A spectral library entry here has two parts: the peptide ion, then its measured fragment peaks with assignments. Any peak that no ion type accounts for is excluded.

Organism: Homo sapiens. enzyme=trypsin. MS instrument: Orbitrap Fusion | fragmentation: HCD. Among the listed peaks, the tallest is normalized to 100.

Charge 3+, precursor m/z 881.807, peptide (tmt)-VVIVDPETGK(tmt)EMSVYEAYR
136.076 (13) (Imm-Y)
158.092 (6) (y1-NH3)
175.119 (27) (y1)
185.165 (8) (internal VI-CO)
213.159 (5) (internal VI)
227.102 (4) (internal PE)
230.169 (68) (cleaved tag)
293.114 (4) (internal YE)
301.242 (27) (a1)
321.153 (7) (y2-NH3)
329.238 (53) (b1)
392.188 (4) (y3-NH3)
400.312 (9) (a2)
409.216 (18) (y3)
428.306 (53) (b2)
513.395 (7) (a3)
541.389 (34) (b3)
640.461 (18) (b4)
701.322 (5) (y5)
755.484 (81) (b5)
781.396 (7) (y11++)
813.485 (3) (b11++)
831.923 (17) (y12++)
887.431 (9) (y7)
922.500 (4) (b13++)
935.960 (4) (y14-H2O++)
944.966 (100) (y14++)
972.048 (5) (b14++)
1002.485 (8) (y15++)
1018.456 (11) (y8)
1108.565 (4) (y17++)
1118.085 (3) (b16++)
1147.498 (6) (y9)
1158.088 (7) (y18++)
1561.773 (5) (y11)
1888.907 (10) (y14)
Chance of being right: 0.99

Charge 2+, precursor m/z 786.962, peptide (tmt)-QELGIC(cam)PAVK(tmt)
133.042 (12) (Imm-C(cam))
230.169 (100) (cleaved tag)
329.126 (12) (internal C(cam)PA)
330.232 (21) (a1)
331.142 (5) (internal GIC(cam))
358.227 (43) (b1)
376.275 (60) (y1)
428.195 (5) (internal GIC(cam)P)
459.273 (15) (a2)
475.342 (30) (y2)
487.269 (74) (b2)
546.380 (7) (y3)
572.364 (12) (a3)
600.351 (32) (b3)
643.431 (73) (y4)
657.374 (66) (b4)
742.468 (22) (a5)
770.459 (46) (b5)
777.957 (4) (precursor-H2O++)
778.452 (8) (precursor-NH3++)
803.465 (44) (y5)
902.488 (14) (a6)
916.541 (10) (y6)
930.490 (40) (b6)
973.566 (25) (y7)
1070.577 (7) (a8)
1086.648 (15) (y8)
1098.582 (14) (b8)
1169.643 (4) (a9)
1197.650 (13) (b9)
1215.695 (12) (y9)
Chance of being right: 0.99

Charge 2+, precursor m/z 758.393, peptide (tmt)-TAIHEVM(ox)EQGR
158.092 (2) (y1-NH3)
175.119 (7) (y1)
230.170 (19) (cleaved tag)
232.140 (2) (y2)
303.222 (5) (a1)
331.217 (10) (b1)
360.198 (8) (y3)
374.260 (4) (a2)
391.224 (12) (b5++)
402.255 (20) (b2)
440.758 (3) (b6++)
471.233 (5) (y4-H2O)
487.343 (6) (a3)
489.241 (4) (y4)
515.337 (18) (b3)
572.278 (3) (y5-CH4SO)
624.403 (4) (a4)
652.396 (9) (b4)
671.347 (9) (y6-CH4SO)
726.393 (100) (precursor-CH4SO++)
753.446 (3) (a5)
781.439 (12) (b5)
800.389 (8) (y7-CH4SO)
852.516 (9) (a6)
880.512 (5) (b6)
937.446 (16) (y8-CH4SO)
1050.529 (8) (y9-CH4SO)
1092.590 (2) (b8-CH4SO)
1121.569 (11) (y10-CH4SO)
Chance of being right: 0.99

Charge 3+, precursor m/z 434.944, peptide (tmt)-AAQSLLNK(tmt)
173.129 (6) (internal SL-CO)
183.113 (5) (internal SL-H2O)
201.123 (3) (internal SL)
230.170 (57) (cleaved tag)
273.213 (4) (a1)
301.206 (18) (b1)
344.248 (6) (a2)
372.244 (36) (b2)
376.275 (67) (y1)
472.307 (9) (a3)
473.293 (17) (y2-NH3)
490.317 (92) (y2)
500.302 (63) (b3)
559.339 (19) (a4)
569.323 (44) (b4-H2O)
586.370 (4) (y3-NH3)
587.333 (100) (b4)
603.402 (47) (y3)
672.423 (14) (a5)
682.405 (6) (b5-H2O)
700.419 (19) (b5)
Chance of being right: 0.99